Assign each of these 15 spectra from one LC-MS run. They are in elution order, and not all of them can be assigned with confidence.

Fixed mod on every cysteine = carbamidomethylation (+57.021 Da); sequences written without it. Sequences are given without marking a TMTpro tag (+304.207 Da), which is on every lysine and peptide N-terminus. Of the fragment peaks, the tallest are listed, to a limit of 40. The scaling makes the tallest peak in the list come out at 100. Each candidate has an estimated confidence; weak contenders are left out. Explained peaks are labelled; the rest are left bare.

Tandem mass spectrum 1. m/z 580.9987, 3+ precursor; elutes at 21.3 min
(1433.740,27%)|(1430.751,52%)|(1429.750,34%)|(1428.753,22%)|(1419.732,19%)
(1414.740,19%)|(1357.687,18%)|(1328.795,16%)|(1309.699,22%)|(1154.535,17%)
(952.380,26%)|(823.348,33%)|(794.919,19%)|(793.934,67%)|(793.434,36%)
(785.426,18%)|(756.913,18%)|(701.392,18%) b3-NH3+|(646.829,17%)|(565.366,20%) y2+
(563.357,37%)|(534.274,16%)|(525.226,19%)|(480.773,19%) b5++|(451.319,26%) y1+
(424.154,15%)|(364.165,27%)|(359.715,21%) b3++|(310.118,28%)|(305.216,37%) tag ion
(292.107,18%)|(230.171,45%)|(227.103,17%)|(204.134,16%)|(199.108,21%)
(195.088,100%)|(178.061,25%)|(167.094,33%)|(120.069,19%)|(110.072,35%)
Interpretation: RQELESENK, 90%
Mods: only the fixed ones | Observed mass: 1739.974 Da

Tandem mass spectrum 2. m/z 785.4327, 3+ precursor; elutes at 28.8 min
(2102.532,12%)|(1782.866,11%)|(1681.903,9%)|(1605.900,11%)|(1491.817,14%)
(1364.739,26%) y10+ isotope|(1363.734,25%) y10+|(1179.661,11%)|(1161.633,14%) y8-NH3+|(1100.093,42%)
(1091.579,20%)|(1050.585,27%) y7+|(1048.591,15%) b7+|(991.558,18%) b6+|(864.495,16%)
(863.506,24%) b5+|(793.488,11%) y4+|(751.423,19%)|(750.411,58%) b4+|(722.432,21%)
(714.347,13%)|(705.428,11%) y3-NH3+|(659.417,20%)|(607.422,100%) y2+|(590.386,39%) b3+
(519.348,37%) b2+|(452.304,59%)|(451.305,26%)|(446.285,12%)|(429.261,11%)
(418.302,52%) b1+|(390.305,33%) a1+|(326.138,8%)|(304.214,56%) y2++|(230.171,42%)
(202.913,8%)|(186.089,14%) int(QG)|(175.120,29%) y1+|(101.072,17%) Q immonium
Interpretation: LTACLQGQQGAEADKR, 99%
Mods: only the fixed ones | Observed mass: 2353.276 Da

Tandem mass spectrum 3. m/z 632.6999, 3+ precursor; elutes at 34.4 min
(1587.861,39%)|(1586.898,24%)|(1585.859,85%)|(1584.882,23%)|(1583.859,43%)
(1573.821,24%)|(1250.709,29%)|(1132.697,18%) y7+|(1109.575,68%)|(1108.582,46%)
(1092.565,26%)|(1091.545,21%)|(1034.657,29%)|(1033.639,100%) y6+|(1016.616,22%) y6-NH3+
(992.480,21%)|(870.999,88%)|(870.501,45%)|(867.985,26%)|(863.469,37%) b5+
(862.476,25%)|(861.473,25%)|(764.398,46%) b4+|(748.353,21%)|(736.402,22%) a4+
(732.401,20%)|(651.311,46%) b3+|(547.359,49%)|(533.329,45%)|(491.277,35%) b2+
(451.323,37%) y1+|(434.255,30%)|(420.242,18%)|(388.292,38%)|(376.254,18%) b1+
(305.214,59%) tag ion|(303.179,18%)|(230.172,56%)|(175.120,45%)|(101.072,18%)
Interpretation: ADCLVPSEIRK, 90%
Mods: only the fixed ones | Observed mass: 1895.078 Da

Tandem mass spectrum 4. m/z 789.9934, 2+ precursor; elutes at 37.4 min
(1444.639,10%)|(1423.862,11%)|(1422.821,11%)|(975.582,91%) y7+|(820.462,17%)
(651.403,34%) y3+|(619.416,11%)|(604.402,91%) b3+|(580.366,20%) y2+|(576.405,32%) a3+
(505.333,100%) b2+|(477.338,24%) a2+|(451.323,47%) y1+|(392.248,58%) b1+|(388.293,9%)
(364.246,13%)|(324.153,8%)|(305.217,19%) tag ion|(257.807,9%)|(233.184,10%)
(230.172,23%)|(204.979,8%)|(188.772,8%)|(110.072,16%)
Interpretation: SLVPGGIAEK, 99%
Mods: only the fixed ones | Observed mass: 1577.972 Da

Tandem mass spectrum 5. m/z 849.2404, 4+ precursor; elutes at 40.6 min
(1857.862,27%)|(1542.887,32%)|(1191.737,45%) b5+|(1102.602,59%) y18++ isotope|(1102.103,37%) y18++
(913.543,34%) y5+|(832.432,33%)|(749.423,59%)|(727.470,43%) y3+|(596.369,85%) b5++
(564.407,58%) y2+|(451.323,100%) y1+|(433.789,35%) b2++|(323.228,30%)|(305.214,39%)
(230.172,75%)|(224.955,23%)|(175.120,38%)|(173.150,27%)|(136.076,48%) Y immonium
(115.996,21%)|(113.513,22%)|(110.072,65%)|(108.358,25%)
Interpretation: KEPLDPSQRPLGEPSAGLGEYLK, 90%
Mods: only the fixed ones | Observed mass: 3392.932 Da

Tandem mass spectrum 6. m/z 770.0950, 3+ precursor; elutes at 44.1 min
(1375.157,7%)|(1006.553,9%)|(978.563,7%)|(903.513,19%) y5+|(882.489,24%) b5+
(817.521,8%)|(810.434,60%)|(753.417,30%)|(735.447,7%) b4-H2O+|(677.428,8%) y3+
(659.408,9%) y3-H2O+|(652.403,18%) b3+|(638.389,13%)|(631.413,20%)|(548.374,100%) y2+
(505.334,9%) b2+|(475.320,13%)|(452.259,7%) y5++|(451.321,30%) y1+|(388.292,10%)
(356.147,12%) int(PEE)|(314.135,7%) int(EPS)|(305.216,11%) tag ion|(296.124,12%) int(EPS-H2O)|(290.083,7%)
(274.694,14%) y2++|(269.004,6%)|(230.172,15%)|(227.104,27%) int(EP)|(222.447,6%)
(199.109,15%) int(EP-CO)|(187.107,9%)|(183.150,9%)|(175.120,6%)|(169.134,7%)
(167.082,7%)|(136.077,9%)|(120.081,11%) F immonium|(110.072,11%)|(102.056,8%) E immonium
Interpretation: SLFTEPSEPLPEEPK, 99%
Mods: only the fixed ones | Observed mass: 2307.263 Da

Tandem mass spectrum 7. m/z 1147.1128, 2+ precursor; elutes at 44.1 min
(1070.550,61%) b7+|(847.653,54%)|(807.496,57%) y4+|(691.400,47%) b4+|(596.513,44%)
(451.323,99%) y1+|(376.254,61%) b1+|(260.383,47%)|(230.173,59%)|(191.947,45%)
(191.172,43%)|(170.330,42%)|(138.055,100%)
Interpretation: ALSDSYELSTDLQDK, 90%
Mods: only the fixed ones | Observed mass: 2292.211 Da

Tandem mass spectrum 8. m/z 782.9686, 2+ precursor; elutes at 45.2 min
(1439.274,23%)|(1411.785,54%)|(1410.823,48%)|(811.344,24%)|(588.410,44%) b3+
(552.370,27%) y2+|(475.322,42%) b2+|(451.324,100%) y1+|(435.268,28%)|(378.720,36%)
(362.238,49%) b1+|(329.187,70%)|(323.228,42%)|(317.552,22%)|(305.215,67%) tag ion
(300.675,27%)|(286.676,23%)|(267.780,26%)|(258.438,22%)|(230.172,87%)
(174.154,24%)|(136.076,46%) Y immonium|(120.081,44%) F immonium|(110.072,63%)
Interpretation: GLIFYDTK, 95%
Mods: only the fixed ones | Observed mass: 1563.923 Da

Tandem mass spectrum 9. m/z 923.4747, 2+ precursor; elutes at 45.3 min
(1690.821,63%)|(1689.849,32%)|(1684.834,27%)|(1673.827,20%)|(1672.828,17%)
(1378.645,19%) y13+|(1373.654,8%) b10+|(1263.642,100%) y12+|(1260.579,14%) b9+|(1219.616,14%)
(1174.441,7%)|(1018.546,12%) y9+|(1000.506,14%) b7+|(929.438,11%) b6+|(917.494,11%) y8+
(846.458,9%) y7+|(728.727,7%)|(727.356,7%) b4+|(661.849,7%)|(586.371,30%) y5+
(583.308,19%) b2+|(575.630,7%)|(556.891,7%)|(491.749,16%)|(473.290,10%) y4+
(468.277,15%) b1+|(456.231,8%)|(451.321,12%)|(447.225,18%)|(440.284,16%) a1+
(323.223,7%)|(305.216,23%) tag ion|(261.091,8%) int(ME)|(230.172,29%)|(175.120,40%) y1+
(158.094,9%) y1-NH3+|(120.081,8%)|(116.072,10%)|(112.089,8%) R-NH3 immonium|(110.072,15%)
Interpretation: YDGSTTAMEILQGR, 99%
Mods: only the fixed ones | Observed mass: 1844.935 Da

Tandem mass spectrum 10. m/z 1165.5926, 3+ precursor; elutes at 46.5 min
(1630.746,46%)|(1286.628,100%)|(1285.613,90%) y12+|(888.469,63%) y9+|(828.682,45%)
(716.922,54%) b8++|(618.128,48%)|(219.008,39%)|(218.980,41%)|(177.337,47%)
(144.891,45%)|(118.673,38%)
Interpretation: EKTPAPAEGQCADFVSFYGGLAEASQR, 60%
Observed mass: 3493.756 Da

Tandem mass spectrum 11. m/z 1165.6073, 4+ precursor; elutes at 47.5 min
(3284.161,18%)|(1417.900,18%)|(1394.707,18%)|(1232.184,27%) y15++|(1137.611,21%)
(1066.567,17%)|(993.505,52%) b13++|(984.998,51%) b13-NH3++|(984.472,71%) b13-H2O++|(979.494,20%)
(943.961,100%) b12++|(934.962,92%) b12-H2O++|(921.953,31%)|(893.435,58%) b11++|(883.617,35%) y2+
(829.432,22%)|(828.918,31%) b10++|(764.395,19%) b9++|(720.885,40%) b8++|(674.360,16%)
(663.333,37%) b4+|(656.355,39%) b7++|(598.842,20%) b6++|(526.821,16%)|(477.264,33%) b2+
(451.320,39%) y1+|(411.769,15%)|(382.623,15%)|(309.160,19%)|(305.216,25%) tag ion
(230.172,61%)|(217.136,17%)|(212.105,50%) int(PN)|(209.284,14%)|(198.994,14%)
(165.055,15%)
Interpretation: GDADTKDESEETVPNPFSQLTDQELEEYKK, 90%
Mods: only the fixed ones | Observed mass: 4658.400 Da

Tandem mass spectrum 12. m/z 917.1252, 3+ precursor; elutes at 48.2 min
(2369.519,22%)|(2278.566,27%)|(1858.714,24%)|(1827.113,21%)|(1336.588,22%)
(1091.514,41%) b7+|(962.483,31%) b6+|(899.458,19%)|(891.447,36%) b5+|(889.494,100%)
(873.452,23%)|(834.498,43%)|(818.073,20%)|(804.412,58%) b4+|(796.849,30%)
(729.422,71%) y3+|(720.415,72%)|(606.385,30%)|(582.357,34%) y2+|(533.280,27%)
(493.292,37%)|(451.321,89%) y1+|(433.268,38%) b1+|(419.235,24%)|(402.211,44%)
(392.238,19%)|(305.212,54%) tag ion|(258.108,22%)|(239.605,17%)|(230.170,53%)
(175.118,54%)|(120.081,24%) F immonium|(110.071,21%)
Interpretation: QQNESAEDEQELSEVFMK, 90%
Mods: only the fixed ones | Observed mass: 2748.354 Da

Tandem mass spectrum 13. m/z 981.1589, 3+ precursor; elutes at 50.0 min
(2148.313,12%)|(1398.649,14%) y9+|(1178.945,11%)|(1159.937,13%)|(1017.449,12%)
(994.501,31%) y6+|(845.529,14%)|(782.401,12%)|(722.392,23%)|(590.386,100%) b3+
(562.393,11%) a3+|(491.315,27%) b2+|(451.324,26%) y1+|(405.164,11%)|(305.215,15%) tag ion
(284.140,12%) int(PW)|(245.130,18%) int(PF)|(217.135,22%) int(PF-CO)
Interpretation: SVVPWVNDQDVPFCPDCGNK, 90%
Mods: only the fixed ones | Observed mass: 2940.455 Da

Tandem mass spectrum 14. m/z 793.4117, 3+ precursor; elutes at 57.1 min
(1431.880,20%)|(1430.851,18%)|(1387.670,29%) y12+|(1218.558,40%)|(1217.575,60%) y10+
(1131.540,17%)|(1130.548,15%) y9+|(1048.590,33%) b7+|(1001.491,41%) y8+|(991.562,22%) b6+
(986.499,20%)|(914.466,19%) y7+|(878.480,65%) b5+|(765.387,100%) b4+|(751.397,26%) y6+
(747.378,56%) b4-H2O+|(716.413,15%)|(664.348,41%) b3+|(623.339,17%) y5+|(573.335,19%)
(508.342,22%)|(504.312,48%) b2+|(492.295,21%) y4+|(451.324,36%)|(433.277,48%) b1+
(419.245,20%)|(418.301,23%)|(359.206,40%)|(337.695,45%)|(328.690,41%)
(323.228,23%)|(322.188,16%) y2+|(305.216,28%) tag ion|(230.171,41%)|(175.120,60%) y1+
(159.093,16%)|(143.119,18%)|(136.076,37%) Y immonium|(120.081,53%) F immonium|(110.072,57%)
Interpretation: QACTLLGISESYQMGIFR, 99%
Mods: only the fixed ones | Observed mass: 2377.213 Da

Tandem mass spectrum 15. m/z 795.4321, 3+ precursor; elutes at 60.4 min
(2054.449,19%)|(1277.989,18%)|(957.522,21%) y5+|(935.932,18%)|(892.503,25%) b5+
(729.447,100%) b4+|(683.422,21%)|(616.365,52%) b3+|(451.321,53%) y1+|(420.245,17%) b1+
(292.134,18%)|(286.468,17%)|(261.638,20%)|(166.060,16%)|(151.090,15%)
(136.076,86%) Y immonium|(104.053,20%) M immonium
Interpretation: DPVLYMYQLLDDYK, 90%
Mods: only the fixed ones | Observed mass: 2383.274 Da

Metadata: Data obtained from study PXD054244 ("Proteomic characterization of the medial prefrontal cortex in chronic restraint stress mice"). This one is from Mus musculus. Enzyme: trypsin. Measured on Orbitrap Fusion Lumos.